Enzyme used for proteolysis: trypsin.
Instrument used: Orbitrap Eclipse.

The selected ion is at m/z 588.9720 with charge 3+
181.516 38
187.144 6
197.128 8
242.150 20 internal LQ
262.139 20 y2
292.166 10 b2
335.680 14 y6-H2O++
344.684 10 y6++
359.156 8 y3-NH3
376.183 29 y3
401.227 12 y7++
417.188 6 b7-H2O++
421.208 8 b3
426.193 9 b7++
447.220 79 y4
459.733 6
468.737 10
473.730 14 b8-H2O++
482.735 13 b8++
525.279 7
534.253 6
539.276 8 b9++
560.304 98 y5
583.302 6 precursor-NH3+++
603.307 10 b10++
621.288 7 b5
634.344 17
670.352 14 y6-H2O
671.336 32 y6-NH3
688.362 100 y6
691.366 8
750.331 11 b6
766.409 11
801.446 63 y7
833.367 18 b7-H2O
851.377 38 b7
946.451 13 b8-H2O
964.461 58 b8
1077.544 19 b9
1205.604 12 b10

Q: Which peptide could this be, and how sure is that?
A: YKEAEETLLQIANDK (near certain, 99%)

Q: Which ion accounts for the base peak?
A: The ion at m/z 688.362 is y6, corresponding to the last 6 residues (QIANDK), charge 1+.